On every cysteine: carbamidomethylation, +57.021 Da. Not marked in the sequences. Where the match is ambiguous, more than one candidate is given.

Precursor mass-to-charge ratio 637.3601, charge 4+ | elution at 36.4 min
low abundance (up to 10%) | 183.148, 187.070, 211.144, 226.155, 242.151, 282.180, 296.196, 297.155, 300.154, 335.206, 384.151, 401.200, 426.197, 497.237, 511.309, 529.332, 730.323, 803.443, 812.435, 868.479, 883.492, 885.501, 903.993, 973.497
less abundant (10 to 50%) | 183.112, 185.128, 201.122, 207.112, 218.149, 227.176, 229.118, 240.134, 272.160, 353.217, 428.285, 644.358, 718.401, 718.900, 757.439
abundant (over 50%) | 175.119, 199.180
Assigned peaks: 175.119 (y_1+), 199.180 (a_2+), 227.176 (b_2+), 272.160 (internal LSA), 296.196 (b_3-H2O+), 300.154 (internal GEL), 401.200 (internal LSAE), 511.309 (y_4+), 718.401 (y_13++), 718.900 (y_13++ iso1), 883.492 (y_8+)
First choice: ILSAEGGLSIAVPGELRGMALAHKR, good, 90%
Mods: none
Elemental formula: C111H192N34O32S
Monoisotopic mass: 2545.4163 Da
Bond coverage: 5 of 24
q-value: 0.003
Neutral mass: 2545.411 Da
Stretches of unproven order: S3-V12, P13-R17, G18-L21, A22-K24

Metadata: The sample derives from Hemiscolopendra marginata. Conditions of this sample: material: whole venom; treatment: spiked with E. coli protein standards. Cleavage enzyme: trypsin. Acquisition was done on Q Exactive.